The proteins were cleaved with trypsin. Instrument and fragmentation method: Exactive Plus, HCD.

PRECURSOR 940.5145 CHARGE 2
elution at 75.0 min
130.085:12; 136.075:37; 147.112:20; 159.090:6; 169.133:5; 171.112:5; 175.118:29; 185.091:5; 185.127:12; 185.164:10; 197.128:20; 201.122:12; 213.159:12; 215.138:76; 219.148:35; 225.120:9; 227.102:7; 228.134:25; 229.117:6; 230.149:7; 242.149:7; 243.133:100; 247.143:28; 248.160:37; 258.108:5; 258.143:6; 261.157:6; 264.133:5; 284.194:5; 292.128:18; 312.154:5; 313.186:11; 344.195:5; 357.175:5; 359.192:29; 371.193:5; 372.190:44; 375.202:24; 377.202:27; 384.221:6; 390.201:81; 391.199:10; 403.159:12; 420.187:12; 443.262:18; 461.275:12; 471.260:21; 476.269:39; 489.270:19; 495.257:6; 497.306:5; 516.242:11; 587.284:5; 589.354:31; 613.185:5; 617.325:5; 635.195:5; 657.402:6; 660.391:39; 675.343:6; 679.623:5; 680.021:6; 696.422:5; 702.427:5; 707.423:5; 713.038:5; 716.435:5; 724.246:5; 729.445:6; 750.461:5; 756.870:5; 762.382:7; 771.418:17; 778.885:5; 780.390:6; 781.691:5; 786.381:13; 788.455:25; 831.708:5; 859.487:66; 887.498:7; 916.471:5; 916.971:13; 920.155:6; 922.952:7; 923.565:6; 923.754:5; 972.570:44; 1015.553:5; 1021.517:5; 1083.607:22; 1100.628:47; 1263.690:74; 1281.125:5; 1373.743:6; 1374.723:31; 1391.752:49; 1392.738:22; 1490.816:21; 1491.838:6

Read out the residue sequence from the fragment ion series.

The 2+ precursor at m/z 940.5145 corresponds to a neutral mass of 1879.014 Da.

Series: y; read from: C-terminus; start: water plus a proton (19.018):
y1 147.112: +128.094 = K
y2 248.160: +101.048 = T
y3 377.202: +129.042 = E
y4 476.269: +99.067 = V
y5 589.354: +113.085 = L/I
y6 660.391: +71.037 = A
y7 788.455: +128.064 = Q
y8 859.487: +71.032 = A
y9 972.570: +113.083 = L/I
y10 1100.628: +128.058 = Q
y11 1263.690: +163.062 = Y
y12 1391.752: +128.062 = Q
y13 1490.816: +99.064 = V
From the end of the y ladder to the whole peptide (MH+): 389.21 = a gap, not read here

b ladder, starting at 1.007 for a proton, read from the N-terminus:
b2 243.133: +242.126 = a gap, perhaps E + L/I, or K + N
b3 390.201: +147.068 = F
b4 489.270: +99.069 = V
b5 617.325: +128.055 = Q
b6 780.390: +163.065 = Y

These steps get as far as (242.126 Da)FVQYQLAQALVETK, leaving the gaps open. L is written for L/I.

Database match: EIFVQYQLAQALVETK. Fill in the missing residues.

- EI: calculated 242.127, observed 242.126
The whole peptide comes to 1879.009 Da, against 1879.014 measured.

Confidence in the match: almost certain
Fragment assignments: b2 243.13 | b3 390.20 | a2 215.14 | y11 1263.69 | y8 859.49 | y12 1391.75 | y10 1100.63 | y9 972.57 | b3-H2O 372.19 | y6 660.39 | y4 476.27 | y2 248.16 | imm Y 136.08 | int FV-CO 219.15 | y5 589.35 | y12-NH3 1374.72 | y3-H2O 359.19 | int FV 247.14 | y3 377.20 | y7 788.46 | int VQ 228.13 | int FVQ 375.20 | y10-NH3 1083.61 | b4-H2O 471.26 | y13 1490.82 | y1 147.11 | b4 489.27 | int QY 292.13 | y7-NH3 771.42 | int LA 185.13 | a4 461.28 | y1-NH3 130.09 | int VE-CO 201.12 | int QYQ 420.19 | int LV 213.16 | int QLA 313.19 | int VQY 391.20 | int LV-CO 185.16 | b2-H2O 225.12 | y2-H2O 230.15 | int QL 242.15 | b6-H2O 762.38 | b6 780.39 | int VE 229.12 | int IF 261.16 | int LAQA 384.22 | y12-H2O 1373.74 | int ALV 284.19 | b5 617.33 | int QY-CO 264.13